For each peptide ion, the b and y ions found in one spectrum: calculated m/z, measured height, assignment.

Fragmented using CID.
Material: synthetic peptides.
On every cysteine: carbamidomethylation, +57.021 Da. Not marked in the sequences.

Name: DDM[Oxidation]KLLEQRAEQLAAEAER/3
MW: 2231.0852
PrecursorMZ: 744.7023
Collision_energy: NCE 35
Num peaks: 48
231.061 1 b2
288.143 1 y5²⁺
304.162 1 y2
310.141 1 b5²⁺
375.199 7 y3
378.097 6 b3
380.203 1 y7²⁺
444.233 1 y8²⁺
495.234 1 b8²⁺
504.241 6 y4
506.192 4 b4
544.273 1 y10²⁺
573.285 3 b9²⁺
575.278 13 y5
608.803 2 b10²⁺
619.276 17 b5
622.323 11 y11²⁺
646.315 43 y6
673.324 10 b11²⁺
686.352 64 y12²⁺
732.360 9 b6
737.354 3 b12²⁺
750.874 11 y13²⁺
759.400 12 y7
793.896 8 b13²⁺
807.416 100 y14²⁺
829.414 7 b14²⁺
861.402 8 b7
863.958 98 y15²⁺
864.933 30 b15²⁺
887.458 13 y8
928.005 24 y16²⁺
929.454 10 b16²⁺
964.973 2 b17²⁺
989.461 1 b8
1001.523 1 y17²⁺
1016.501 4 y9
1029.494 5 b18²⁺
1059.036 1 y18²⁺
1087.538 4 y10
1145.562 1 b9
1216.599 1 b10
1243.639 1 y11
1345.642 1 b11
1371.698 1 y12
1473.700 1 b12
1586.784 1 b13
1657.821 1 b14

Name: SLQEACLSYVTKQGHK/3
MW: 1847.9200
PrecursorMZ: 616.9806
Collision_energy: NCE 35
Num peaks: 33
201.123 4 b2
235.130 1 y4²⁺
284.172 1 y2
299.177 1 y5²⁺
329.182 3 b3
341.193 1 y3
349.701 1 y6²⁺
399.235 1 y7²⁺
458.225 2 b4
469.252 1 y4
480.767 2 y8²⁺
524.283 3 y9²⁺
529.262 2 b5
580.825 3 y10²⁺
597.347 1 y5
660.840 12 y11²⁺
689.292 1 b6
696.359 22 y12²⁺
698.394 1 y6
754.874 1 b13²⁺
760.880 51 y13²⁺
783.385 1 b14²⁺
797.463 1 y7
802.376 1 b7
824.909 100 y14²⁺
851.914 1 b15²⁺
889.408 1 b8
960.526 1 y8
1047.558 1 y9
1052.472 1 b9
1151.540 1 b10
1160.642 1 y10
1252.588 1 b11

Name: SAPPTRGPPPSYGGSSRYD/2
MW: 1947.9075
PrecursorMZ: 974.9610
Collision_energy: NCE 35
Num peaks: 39
297.108 1 y2
431.233 1 b9²⁺
453.209 4 y3
454.230 1 b5
496.209 1 y9²⁺
523.275 1 b11²⁺
540.241 2 y4
593.262 3 y11²⁺
610.331 19 b6
627.273 3 y5
633.317 5 b13²⁺
641.789 1 y12²⁺
667.352 14 b7
670.299 4 y13²⁺
684.295 4 y6
705.344 1 b15²⁺
741.316 6 y7
748.350 14 y14²⁺
764.405 4 b8
826.911 100 b17²⁺
847.400 4 y16²⁺
861.458 8 b9
895.926 42 y17²⁺
904.380 6 y8
908.442 58 b18²⁺
931.445 11 y18²⁺
958.510 13 b10
991.412 1 y9
1045.542 4 b11
1088.464 5 y10
1185.517 7 y11
1208.606 6 b12
1265.627 13 b13
1282.570 26 y12
1322.649 14 b14
1339.591 42 y13
1409.681 2 b15
1495.692 1 y14
1496.713 3 b16

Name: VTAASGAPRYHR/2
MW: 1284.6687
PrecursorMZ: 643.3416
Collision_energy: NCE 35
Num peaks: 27
201.123 1 b2
272.160 3 b3
312.178 7 y2
343.198 4 b4
400.220 4 y6²⁺
406.225 2 b9²⁺
428.730 2 y7²⁺
430.230 1 b5
472.246 7 y8²⁺
475.241 11 y3
487.251 4 b6
507.765 6 y9²⁺
543.284 14 y10²⁺
556.286 3 b11²⁺
558.288 8 b7
593.807 13 y11²⁺
631.342 4 y4
655.341 1 b8
728.395 9 y5
799.432 2 y6
811.442 11 b9
856.454 5 y7
943.486 6 y8
974.505 7 b10
1014.523 2 y9
1085.560 2 y10
1111.564 100 b11

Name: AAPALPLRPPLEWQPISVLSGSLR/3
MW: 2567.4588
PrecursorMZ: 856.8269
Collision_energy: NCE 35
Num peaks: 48
288.203 1 y2
311.171 1 b4
366.224 1 y7²⁺
375.235 1 y3
395.750 1 b8²⁺
424.255 9 b5
432.257 1 y4
444.277 1 b9²⁺
492.803 1 b10²⁺
514.809 4 y10²⁺
519.289 2 y5
521.308 1 b6
549.345 1 b11²⁺
578.838 1 y11²⁺
632.373 5 y6
634.392 1 b7
671.878 2 y12²⁺
706.906 1 b13²⁺
731.441 5 y7
736.399 1 y13²⁺
770.935 16 b14²⁺
790.493 6 b8
818.473 4 y8
819.462 5 b15²⁺
841.467 2 y15²⁺
887.546 1 b9
889.994 15 y16²⁺
919.520 5 b17²⁺
931.557 1 y9
968.044 2 y17²⁺
969.054 5 b18²⁺
984.599 1 b10
1025.596 4 b19²⁺
1028.610 17 y10
1069.112 1 b20²⁺
1073.113 100 y19²⁺
1097.623 1 b21²⁺
1097.683 1 b11
1129.655 8 y20²⁺
1156.668 1 y11
1165.173 2 y21²⁺
1197.681 1 b23²⁺
1213.700 3 y22²⁺
1226.726 1 b12
1342.748 1 y12
1412.805 2 b13
1471.790 1 y13
1540.863 2 b14

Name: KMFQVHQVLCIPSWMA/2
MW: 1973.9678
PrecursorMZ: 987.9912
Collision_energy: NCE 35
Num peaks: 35
407.175 4 y3
407.211 4 b3
494.207 1 y4
535.270 2 b4
556.308 1 b9²⁺
591.260 50 y5
634.338 5 b5
636.323 3 b10²⁺
671.326 4 y11²⁺
692.865 5 b11²⁺
704.344 10 y6
741.391 5 b12²⁺
771.397 10 b6
784.889 6 y13²⁺
784.907 6 b13²⁺
858.423 3 y14²⁺
864.374 12 y7
877.947 47 b14²⁺
899.456 99 b7
943.467 100 b15²⁺
977.458 4 y8
998.524 9 b8
1076.527 1 y9
1111.608 15 b9
1204.585 4 y10
1271.639 12 b10
1341.644 6 y11
1384.723 85 b11
1440.713 2 y12
1481.776 1 b12
1568.771 2 y13
1568.808 2 b13
1715.840 1 y14
1754.887 1 b14
1846.880 1 y15